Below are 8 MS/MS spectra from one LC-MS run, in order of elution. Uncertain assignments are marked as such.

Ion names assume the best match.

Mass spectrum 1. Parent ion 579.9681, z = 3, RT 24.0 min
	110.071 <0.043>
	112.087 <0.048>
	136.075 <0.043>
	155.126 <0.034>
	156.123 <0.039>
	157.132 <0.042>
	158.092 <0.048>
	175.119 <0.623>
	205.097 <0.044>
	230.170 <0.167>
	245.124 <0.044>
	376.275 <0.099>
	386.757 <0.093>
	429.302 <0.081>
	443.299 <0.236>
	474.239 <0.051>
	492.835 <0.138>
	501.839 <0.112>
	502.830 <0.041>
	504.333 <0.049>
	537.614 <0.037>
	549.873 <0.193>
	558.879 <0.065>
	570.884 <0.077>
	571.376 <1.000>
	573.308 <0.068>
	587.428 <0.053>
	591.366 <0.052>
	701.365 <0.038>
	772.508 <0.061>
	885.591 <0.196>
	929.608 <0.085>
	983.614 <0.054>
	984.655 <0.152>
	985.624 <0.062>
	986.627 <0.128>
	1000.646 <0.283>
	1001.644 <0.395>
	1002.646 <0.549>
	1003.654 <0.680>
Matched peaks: none
Best candidate: unknown

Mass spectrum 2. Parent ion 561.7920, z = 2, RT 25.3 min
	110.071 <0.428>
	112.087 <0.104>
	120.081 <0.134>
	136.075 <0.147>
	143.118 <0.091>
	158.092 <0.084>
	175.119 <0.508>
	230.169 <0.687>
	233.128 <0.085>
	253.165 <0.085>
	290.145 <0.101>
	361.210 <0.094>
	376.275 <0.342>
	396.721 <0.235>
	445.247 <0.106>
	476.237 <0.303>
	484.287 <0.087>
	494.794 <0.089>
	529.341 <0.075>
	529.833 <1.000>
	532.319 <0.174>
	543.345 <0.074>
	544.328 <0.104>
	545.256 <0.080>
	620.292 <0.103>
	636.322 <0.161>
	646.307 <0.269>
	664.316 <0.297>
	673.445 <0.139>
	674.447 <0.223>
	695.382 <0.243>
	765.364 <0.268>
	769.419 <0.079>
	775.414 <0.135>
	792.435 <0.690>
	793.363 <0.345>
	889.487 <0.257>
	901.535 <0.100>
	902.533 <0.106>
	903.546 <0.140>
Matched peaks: none
Best candidate: unknown

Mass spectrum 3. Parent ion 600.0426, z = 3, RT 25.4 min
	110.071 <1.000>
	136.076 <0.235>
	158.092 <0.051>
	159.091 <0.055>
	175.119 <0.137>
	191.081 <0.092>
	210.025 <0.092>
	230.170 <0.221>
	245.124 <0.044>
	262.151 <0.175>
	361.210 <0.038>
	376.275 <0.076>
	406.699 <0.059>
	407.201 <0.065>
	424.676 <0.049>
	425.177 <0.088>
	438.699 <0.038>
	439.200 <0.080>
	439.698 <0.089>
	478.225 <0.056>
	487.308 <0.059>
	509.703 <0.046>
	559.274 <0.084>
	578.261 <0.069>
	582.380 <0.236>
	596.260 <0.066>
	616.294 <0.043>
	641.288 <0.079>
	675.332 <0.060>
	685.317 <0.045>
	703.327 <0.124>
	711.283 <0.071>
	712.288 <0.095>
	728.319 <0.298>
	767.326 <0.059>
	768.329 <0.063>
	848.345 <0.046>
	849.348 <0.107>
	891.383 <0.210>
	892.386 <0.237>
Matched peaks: none
Best candidate: no confident match

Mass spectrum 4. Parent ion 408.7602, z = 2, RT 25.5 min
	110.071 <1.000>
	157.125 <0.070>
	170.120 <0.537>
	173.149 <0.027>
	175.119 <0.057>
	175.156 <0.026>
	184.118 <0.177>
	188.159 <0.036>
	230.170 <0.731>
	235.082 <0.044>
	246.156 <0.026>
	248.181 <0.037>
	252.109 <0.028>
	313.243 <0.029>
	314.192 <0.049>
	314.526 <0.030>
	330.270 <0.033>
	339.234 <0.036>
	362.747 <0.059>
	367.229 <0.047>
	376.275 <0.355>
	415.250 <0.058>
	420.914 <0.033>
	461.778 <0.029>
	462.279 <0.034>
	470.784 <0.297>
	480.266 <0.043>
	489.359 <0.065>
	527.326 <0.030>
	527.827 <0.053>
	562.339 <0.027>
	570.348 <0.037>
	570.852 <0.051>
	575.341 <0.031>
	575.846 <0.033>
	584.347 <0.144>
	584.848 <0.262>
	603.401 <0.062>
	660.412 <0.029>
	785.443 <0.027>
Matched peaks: none
Best candidate: no confident match

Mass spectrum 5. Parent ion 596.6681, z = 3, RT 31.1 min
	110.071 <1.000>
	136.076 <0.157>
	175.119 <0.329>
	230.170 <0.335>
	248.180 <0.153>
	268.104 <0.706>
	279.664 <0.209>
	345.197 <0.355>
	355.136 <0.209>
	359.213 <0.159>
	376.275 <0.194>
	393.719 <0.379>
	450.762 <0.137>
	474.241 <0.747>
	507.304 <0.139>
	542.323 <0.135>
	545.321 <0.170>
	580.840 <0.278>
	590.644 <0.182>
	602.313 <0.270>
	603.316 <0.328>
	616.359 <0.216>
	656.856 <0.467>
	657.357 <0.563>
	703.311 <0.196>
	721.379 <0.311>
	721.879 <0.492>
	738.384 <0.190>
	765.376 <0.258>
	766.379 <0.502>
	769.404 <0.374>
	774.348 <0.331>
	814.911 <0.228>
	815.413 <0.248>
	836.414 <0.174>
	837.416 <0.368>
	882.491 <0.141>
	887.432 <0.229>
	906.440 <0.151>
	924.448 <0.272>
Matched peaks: none
Best candidate: no confident match

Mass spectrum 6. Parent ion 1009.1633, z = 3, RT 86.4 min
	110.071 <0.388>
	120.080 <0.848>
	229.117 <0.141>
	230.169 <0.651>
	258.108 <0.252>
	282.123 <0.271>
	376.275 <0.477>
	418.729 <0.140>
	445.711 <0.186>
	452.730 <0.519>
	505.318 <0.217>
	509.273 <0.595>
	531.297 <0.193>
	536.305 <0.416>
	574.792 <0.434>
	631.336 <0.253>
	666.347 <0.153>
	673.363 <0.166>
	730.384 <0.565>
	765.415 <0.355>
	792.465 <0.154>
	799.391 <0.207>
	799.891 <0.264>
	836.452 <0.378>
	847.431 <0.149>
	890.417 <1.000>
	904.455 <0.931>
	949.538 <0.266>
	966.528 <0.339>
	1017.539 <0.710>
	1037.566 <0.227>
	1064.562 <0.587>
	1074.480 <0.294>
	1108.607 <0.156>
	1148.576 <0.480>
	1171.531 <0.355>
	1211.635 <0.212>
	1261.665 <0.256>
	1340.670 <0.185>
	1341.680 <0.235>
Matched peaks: none
Best candidate: no confident match

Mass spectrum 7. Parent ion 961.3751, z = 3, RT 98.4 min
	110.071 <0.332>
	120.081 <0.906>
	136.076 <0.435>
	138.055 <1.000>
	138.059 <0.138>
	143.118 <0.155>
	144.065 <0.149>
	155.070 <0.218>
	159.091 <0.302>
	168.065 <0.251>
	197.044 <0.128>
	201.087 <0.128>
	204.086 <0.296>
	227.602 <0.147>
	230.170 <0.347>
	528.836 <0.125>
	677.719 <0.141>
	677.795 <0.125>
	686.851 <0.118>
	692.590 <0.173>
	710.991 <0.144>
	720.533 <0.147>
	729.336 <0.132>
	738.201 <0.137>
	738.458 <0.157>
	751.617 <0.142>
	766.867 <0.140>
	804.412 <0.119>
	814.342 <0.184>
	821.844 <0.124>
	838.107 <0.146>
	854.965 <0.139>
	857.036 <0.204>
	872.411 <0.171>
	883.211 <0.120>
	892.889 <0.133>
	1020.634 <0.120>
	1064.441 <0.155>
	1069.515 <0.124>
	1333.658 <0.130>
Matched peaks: none
Best candidate: not identified

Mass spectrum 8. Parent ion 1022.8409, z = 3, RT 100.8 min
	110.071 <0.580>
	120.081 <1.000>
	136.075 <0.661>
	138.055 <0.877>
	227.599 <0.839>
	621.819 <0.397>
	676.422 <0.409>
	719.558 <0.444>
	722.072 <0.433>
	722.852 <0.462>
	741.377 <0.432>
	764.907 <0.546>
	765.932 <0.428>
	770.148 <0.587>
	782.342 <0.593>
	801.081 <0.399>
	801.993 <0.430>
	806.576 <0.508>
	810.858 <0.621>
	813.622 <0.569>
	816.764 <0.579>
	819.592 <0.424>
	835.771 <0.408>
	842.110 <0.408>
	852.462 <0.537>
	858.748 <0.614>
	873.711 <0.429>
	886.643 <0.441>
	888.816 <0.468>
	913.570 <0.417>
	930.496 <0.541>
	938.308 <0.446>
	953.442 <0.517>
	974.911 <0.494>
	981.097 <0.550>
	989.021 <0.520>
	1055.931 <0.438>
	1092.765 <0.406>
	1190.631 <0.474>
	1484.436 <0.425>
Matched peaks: none
Best candidate: not identified

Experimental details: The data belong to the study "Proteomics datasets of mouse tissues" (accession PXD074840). The analysed material came from Mus musculus. Tissue-resolved proteome and N-glycoproteome atlas of adult male and female C57BL/6N mice across many tissues. Each tissue was analysed as a TMT 11-plex set of five males and five females plus a pooled reference. Conditions of this sample: strain: C57BL/6N; sex: male and female mixed in TMT set. Digestion of the proteins employed trypsin. Instrument: Orbitrap Exploris 240, HCD.